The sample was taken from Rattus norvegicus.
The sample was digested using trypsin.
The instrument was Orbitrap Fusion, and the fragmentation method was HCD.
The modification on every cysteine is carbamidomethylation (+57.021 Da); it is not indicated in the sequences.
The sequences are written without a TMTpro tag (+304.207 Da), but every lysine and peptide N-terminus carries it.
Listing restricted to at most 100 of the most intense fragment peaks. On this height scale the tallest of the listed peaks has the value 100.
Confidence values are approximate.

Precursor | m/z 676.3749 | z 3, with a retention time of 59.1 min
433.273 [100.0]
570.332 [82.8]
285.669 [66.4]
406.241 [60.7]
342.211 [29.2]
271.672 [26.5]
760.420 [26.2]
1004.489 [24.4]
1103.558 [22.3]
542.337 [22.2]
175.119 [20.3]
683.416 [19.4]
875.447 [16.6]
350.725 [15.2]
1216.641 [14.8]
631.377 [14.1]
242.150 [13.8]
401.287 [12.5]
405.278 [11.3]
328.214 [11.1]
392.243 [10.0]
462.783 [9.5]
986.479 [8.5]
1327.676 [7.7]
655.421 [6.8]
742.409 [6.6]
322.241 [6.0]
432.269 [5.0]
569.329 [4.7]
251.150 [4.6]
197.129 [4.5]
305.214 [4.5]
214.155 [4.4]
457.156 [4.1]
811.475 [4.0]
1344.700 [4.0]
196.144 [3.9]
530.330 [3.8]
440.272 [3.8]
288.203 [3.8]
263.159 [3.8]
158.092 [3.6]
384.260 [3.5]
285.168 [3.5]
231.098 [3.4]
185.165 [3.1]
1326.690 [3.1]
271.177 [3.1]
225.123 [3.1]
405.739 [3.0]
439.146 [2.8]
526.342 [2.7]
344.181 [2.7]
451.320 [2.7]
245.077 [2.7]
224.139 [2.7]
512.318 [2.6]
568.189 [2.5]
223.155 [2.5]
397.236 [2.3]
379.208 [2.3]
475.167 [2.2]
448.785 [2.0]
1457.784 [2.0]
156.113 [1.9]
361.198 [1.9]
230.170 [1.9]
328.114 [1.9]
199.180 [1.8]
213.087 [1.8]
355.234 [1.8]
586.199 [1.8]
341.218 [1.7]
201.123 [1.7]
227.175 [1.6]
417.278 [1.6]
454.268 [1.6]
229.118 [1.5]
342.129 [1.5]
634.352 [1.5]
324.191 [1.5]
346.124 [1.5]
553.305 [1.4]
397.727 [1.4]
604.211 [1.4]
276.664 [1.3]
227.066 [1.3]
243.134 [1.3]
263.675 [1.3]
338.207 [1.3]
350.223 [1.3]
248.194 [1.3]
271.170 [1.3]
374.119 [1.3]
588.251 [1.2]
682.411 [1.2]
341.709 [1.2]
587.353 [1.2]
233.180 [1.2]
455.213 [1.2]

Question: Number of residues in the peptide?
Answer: Peptide length = 14 residues.

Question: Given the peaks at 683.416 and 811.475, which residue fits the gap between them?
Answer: Gap: 128.059 | Match: glutamine (Q) | Residue mass: 128.059

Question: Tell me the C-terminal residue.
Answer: Arginine (R)

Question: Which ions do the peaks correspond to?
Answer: {"175.12": "y1", "288.20": "y2", "401.29": "y3", "530.33": "y4", "631.38": "y5", "760.42": "y6", "875.45": "y7", "1004.49": "y8", "1103.56": "y9", "1216.64": "y10", "1344.70": "y11", "1457.78": "y12", "433.27": "b1", "570.33": "b2", "285.67": "b2^2", "683.42": "b3", "342.21": "b3^2", "811.48": "b4", "406.24": "b4^2", "462.78": "b5^2", "512.32": "b6^2", "634.35": "b8^2", "158.09": "y1-NH3", "271.18": "y2-NH3", "384.26": "y3-NH3", "742.41": "y6-H2O", "986.48": "y8-H2O", "1326.69": "y11-H2O", "1327.68": "y11-NH3", "553.31": "b2-NH3", "276.66": "b2-H2O^2", "397.24": "b4-H2O^2", "397.73": "b4-NH3^2", "454.27": "b5-NH3^2", "405.28": "a1", "542.34": "a2", "655.42": "a3", "199.18": "internal LL-CO", "201.12": "internal VE-CO", "213.09": "internal ET-H2O", "214.16": "internal LQ-CO", "223.16": "internal HL-CO", "225.12": "internal EL-H2O", "227.07": "internal ED-H2O", "227.18": "internal LL", "229.12": "internal VE", "231.10": "internal ET", "242.15": "internal LQ", "243.13": "internal EL", "245.08": "internal ED", "251.15": "internal HL", "328.11": "internal DET-H2O", "341.22": "internal QLV", "344.18": "internal TEL", "346.12": "internal DET", "355.23": "internal LQL", "374.12": "internal EDE", "379.21": "internal HLQ", "475.17": "internal EDET", "305.21": "whole tag"}

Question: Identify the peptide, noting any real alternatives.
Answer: QHLQLVEDETELLR
Probability correct: 99%